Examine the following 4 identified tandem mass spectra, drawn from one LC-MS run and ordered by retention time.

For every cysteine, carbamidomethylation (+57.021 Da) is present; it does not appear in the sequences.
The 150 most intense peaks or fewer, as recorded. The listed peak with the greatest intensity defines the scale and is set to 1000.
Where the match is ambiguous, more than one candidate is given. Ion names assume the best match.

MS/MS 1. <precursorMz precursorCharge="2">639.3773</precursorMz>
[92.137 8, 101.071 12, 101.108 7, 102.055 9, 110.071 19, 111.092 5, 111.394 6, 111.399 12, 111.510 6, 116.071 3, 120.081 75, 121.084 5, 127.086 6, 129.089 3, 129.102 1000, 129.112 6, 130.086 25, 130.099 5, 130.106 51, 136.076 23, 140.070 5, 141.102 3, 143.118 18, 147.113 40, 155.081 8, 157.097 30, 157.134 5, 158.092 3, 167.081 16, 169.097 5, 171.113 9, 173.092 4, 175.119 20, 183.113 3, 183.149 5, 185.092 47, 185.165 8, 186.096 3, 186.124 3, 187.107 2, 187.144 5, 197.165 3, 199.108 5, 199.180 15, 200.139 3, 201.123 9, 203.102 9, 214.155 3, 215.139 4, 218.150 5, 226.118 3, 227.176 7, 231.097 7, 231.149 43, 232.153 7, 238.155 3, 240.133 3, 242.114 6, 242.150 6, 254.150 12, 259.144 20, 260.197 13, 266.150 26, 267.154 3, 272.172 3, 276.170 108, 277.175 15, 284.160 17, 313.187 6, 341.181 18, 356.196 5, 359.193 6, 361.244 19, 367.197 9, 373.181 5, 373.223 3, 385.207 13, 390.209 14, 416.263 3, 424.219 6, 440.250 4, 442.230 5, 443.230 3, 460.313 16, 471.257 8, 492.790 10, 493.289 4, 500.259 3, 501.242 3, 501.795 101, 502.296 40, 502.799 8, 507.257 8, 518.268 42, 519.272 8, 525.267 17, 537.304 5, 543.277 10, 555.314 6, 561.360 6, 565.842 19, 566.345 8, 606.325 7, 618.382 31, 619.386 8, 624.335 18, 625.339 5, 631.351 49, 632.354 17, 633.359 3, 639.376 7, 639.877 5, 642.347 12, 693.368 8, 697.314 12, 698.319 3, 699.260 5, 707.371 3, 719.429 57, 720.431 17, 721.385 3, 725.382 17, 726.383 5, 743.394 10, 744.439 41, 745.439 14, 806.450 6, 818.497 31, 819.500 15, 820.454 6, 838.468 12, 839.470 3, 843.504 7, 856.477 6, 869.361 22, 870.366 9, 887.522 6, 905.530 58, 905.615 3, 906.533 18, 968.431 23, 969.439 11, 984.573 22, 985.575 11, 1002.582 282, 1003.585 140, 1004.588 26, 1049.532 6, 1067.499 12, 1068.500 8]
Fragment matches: immonium K 101.108, immonium F 120.081, immonium F M+1 121.084, y1-18 129.102, y1-17 130.086, y1 147.113, b2-17 259.144, y2 260.197, internal-PSV-18 266.150, internal-PSV-18 M+1 267.154, b2 276.170, b2 M+1 277.175, internal-PSV 284.160, internal-KPS 313.187, b3-17 356.196, internal-VTGT 359.193, y3 361.244, b3 373.223, internal-PSVT 385.207, internal-PSVTG 442.230, internal-PSVTG M+1 443.230, y4 460.313, y10-18(2+) 492.790, y10-18(2+) M+1 493.289, y10(2+) 501.795, y10(2+) M+1 502.296, y10(2+) M+2 502.799, internal-PSVTGT 543.277, y5 561.360, y11(2+) 565.842, y11(2+) M+1 566.345, y6 618.382, y6 M+1 619.386, p(2+) 639.376, p(2+) M+1 639.877, y7 719.429, y7 M+1 720.431, y8 818.497, y8 M+1 819.500, y9-18 887.522, y9 905.530, y9 M+1 906.533, y10-18 984.573, y10-18 M+1 985.575, y10 1002.582, y10 M+1 1003.585, y10 M+2 1004.588
Interpretation: FKPSVTGTVTLK, confident
Intensity explained: 69%
Bonds covered: 11 of 11
Precursor neutral mass: 1276.740 Da

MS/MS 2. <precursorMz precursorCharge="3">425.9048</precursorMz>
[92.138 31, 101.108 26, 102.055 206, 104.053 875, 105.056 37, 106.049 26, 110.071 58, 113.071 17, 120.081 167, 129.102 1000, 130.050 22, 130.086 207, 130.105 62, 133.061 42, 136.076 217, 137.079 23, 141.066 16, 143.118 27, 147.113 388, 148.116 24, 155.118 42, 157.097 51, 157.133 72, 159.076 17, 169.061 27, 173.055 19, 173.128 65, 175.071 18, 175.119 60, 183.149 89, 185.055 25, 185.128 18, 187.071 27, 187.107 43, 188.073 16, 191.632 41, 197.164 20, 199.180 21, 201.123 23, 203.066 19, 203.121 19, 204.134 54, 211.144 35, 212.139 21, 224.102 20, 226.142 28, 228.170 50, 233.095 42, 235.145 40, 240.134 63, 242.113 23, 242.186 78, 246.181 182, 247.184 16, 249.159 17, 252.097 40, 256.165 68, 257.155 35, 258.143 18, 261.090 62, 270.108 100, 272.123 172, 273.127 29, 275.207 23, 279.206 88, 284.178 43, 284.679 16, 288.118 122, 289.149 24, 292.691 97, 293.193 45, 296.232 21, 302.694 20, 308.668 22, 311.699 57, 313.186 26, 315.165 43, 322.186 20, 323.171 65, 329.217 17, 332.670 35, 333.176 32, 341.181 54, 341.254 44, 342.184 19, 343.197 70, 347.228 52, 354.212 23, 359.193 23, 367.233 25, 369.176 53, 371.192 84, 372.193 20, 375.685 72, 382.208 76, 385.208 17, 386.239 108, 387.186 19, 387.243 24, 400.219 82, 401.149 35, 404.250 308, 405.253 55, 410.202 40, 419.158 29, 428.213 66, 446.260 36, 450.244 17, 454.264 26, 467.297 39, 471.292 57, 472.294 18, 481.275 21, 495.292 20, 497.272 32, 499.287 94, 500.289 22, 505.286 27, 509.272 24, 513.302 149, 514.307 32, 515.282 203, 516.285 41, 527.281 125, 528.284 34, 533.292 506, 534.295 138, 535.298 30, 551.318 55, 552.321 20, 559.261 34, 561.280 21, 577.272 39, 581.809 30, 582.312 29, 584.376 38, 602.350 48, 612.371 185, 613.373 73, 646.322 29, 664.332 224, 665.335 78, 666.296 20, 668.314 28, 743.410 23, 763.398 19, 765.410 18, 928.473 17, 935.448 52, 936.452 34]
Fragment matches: immonium K 101.108, immonium E 102.055, immonium M 104.053, immonium M M+1 105.056, y1-18 129.102, y1-17 130.086, y1-18 M+1 130.105, internal-GT-18 141.066, y1 147.113, y1 M+1 148.116, internal-VG 157.097, internal-GT 159.076, internal-EG-18 169.061, internal-GD 173.055, internal-TV-28 173.128, internal-EG 187.071, internal-TV 201.123, y2-18 228.170, internal-ME-28 233.095, b2 242.186, y2 246.181, y2 M+1 247.184, b5(2+) 257.155, y5-18(2+) 258.143, internal-ME 261.090, internal-EGT-18 270.108, internal-VGD 272.123, internal-VGD M+1 273.127, internal-EGT 288.118, y3-18 329.217, y6(2+) 332.670, b3 341.254, y3 347.228, internal-VGDV 371.192, internal-VGDV M+1 372.193, y7(2+) 382.208, y4-18 386.239, internal-EGTV 387.186, y4-18 M+1 387.243, internal-KVGD 400.219, y4 404.250, y4 M+1 405.253, internal-MEGT 419.158, b8-17(2+) 428.213, b5-18 495.292, b5 513.302, b5 M+1 514.307, y5-18 515.282, y5-18 M+1 516.285, y5 533.292, y5 M+1 534.295, y5 M+2 535.298, y11(2+) 581.809, y11(2+) M+1 582.312, a6 584.376, b6 612.371, b6 M+1 613.373, y6-18 646.322, y6 664.332, y6 M+1 665.335, b7 743.410, y7 763.398, y9 935.448, y9 M+1 936.452
Interpretation: IKVGDVMEGTVK, confident
Intensity explained: 67%
Bonds covered: 10 of 11
Protein: 30S ribosomal protein S1 (rps1, C7GDH9)
Precursor neutral mass: 1274.693 Da

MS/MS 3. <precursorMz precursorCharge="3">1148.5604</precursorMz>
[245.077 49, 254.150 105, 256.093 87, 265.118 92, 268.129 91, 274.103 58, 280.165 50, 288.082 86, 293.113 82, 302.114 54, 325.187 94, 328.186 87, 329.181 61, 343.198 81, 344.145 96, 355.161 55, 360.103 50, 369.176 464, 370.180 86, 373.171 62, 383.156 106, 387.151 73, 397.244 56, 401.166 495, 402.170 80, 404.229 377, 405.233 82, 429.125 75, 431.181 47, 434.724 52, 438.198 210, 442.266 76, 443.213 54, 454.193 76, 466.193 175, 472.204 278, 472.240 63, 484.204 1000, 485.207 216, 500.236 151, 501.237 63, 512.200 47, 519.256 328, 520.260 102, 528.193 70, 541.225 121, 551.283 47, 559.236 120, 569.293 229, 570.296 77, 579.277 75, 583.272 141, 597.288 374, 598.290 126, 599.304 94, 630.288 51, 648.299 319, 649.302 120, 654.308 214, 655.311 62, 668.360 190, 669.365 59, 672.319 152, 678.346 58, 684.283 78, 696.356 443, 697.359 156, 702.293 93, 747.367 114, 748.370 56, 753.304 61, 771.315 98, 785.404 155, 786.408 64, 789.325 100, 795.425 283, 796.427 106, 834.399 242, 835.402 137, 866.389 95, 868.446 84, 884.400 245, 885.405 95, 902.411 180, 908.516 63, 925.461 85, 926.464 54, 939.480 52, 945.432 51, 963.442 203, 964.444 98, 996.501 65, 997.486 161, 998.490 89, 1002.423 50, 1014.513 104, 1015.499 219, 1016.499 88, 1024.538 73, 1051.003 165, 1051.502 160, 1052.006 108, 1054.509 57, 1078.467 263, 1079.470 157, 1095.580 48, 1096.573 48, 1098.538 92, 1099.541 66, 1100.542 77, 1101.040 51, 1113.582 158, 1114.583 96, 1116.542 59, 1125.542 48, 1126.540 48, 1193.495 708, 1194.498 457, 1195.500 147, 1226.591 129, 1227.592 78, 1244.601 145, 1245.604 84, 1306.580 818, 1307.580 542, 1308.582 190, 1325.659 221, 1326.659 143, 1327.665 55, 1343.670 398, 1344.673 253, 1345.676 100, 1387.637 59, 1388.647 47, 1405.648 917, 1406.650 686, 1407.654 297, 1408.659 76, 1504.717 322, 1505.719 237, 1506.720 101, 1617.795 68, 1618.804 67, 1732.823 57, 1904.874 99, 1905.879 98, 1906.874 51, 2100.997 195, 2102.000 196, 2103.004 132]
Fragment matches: internal-DE 245.077, internal-PVG 254.150, internal-DAS-18 256.093, internal-DAS 274.103, internal-GDD 288.082, internal-DW 302.114, internal-QVP 325.187, internal-DLV 328.186, internal-TQV 329.181, internal-LTQ 343.198, internal-DDL 344.145, internal-DDE 360.103, internal-PVGD 369.176, internal-PVGD M+1 370.180, internal-VGDD 387.151, internal-PSTD 401.166, internal-PSTD M+1 402.170, y3 404.229, y3 M+1 405.233, internal-LTQV 442.266, internal-DDLV 443.213, internal-PSTDA 472.204, internal-PVGDD 484.204, internal-PVGDD M+1 485.207, y4 519.256, y4 M+1 520.260, internal-PSTDAS 559.236, internal-PVGDDL 597.288, internal-PVGDDL M+1 598.290, y5-18 630.288, y5 648.299, y5 M+1 649.302, b7-18 684.283, b7 702.293, y6 747.367, y6 M+1 748.370, b8-18 771.315, b8 789.325, y7 834.399, y7 M+1 835.402, b9-18 884.400, b9-18 M+1 885.405, b9 902.411, y8-18 945.432, y8 963.442, y8 M+1 964.444, b10-18 997.486, b10-18 M+1 998.490, b10 1015.499, b10 M+1 1016.499, y19(2+) 1051.003, y19(2+) M+1 1051.502, y19(2+) M+2 1052.006, y9 1078.467, y9 M+1 1079.470, b11-18 1098.538, b11-18 M+1 1099.541, y20(2+) 1100.542, y20(2+) M+1 1101.040, b11 1116.542, y10 1193.495, y10 M+1 1194.498, y10 M+2 1195.500, b12-18 1226.591, b12-18 M+1 1227.592, b12 1244.601, b12 M+1 1245.604, y11 1306.580, y11 M+1 1307.580, y11 M+2 1308.582, b13-18 1325.659, b13-18 M+1 1326.659, b13-18 M+2 1327.665, b13 1343.670, b13 M+1 1344.673, b13 M+2 1345.676, y12-18 1387.637, y12-18 M+1 1388.647, y12 1405.648, y12 M+1 1406.650, y12 M+2 1407.654, y12 M+3 1408.659, y13 1504.717, y13 M+1 1505.719, y13 M+2 1506.720, y14 1617.795, y14 M+1 1618.804, y15 1732.823, y17 1904.874, y17 M+1 1905.879, y17 M+2 1906.874, y19 2100.997, y19 M+1 2102.000, y19 M+2 2103.004
Interpretation: TEPSTDASILTQVPVGDDLVVIDDESVEDWAK, confident
Intensity explained: 76%
Bonds covered: 21 of 31
Protein: Gamma-DL-glutamyl hydrolase (pgdS, C7G5B1)
Precursor neutral mass: 3442.659 Da

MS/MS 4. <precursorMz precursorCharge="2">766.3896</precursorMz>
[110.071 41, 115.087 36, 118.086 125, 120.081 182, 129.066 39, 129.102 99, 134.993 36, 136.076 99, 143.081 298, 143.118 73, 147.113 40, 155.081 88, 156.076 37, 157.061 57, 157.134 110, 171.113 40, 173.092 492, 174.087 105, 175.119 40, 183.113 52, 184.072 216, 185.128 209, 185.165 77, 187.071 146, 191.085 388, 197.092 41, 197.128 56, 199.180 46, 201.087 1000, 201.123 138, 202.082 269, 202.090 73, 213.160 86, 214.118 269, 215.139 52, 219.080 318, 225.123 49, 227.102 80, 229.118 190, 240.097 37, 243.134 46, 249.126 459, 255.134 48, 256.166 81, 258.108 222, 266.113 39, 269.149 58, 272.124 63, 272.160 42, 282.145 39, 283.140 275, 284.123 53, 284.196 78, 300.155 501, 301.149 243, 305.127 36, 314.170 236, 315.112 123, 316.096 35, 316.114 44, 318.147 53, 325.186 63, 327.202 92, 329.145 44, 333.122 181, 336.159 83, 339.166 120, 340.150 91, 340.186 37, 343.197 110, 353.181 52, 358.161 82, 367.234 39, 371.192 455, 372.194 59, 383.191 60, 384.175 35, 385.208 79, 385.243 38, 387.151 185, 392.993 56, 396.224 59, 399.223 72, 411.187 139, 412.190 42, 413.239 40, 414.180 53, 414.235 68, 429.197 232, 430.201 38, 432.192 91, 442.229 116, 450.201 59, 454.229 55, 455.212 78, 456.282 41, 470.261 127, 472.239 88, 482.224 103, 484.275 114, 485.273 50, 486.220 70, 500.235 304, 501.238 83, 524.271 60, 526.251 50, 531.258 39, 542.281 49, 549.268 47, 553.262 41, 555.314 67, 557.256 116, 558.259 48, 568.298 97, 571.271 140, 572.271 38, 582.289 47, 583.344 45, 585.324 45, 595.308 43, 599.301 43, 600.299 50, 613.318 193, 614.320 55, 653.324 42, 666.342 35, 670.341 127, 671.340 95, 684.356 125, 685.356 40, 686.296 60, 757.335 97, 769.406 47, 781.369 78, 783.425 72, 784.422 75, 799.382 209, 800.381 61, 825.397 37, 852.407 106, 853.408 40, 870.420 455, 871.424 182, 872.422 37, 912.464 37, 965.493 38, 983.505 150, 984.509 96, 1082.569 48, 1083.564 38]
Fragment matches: y1 118.086, a2 173.092, b2 201.087, b2 M+1 202.090, y2 249.126, internal-ALA 256.166, internal-ADA 258.108, internal-VNS-18 283.140, internal-AIV 284.196, internal-LDA 300.155, internal-VNS 301.149, b3 314.170, internal-NSM-18 315.112, internal-NSM-18 M+1 316.114, y3-18 318.147, internal-IVN 327.202, internal-NSM 333.122, y3 336.159, internal-ELD-18 340.150, internal-ELD 358.161, internal-DALA 371.192, internal-DALA M+1 372.194, internal-DAIV 399.223, b4-18 411.187, b4-18 M+1 412.190, internal-LDAL 413.239, internal-IVNS 414.235, b4 429.197, b4 M+1 430.201, y4-18 432.192, y4 450.201, a5 472.239, b5-18 482.224, b5 500.235, b5 M+1 501.238, y5-18 531.258, y5 549.268, a6 585.324, b6-18 595.308, b6 613.318, b6 M+1 614.320, b7-18 666.342, b7 684.356, b7 M+1 685.356, b8-18 781.369, b8 799.382, b8 M+1 800.381, b9-18 852.407, b9-18 M+1 853.408, b9 870.420, b9 M+1 871.424, b9 M+2 872.422, b10-18 965.493, b10 983.505, b10 M+1 984.509, b11 1082.569, b11 M+1 1083.564
Interpretation: AELDALADAIVNSMV, confident
Intensity explained: 52%
Bonds covered: 13 of 14
Precursor neutral mass: 1530.765 Da

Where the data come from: The biological material was derived from Roseburia intestinalis L1-82. The study asks how the gut Firmicute Roseburia intestinalis degrades dietary β-mannans. Cultures grown on YCFA with glucose or acetylated galactoglucomannan (AcGGM) as sole carbon source were compared by label-free proteomics of gel-fractionated proteins. The enzyme used for digestion was trypsin. The instrument in this experiment was Q Exactive; ions were fragmented by HCD.